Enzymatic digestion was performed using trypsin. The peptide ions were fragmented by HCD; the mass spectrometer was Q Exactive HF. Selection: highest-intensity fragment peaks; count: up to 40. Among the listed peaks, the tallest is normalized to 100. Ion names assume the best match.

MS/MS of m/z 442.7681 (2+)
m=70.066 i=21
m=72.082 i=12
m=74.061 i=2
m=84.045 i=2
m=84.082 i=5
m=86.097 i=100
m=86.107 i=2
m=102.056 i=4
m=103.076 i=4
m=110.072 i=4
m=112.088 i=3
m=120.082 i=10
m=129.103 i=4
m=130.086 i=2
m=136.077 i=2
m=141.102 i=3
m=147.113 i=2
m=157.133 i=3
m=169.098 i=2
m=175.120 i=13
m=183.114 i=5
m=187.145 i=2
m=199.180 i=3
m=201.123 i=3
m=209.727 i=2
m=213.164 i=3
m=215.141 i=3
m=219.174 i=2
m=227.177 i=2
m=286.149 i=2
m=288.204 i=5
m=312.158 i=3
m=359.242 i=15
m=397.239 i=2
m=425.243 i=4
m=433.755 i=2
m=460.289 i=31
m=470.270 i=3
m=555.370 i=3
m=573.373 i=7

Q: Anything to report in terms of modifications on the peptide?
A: Yes. Modification(s): cyclisation to pyroglutamate on the N-terminus.

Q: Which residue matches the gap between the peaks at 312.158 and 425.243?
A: Gap 113.085: leucine or isoleucine (L/I), residue mass 113.084.

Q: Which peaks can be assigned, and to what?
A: 175.12 is y1; 288.20 is y2; 359.24 is y3; 460.29 is y4; 573.37 is y5; 312.16 is b3; 425.24 is b4; 555.37 is y5-H2O; 84.05 is a1; 433.76 is prec-H2O^2+; 183.11 is int SL-H2O; 187.15 is int LT-CO; 199.18 is int LL-CO; 201.12 is int SL; 215.14 is int LT; 227.18 is int LL; 74.06 is Imm-T; 86.10 is Imm-L/I; 112.09 is Imm-R-NH3

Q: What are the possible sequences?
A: (pyro)-QSLLTAIR [0.99]

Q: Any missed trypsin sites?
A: It has none.

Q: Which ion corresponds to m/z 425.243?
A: The annotation at m/z 425.243 is b4, which stands for the first 4 residues (QSLL), charge 1+.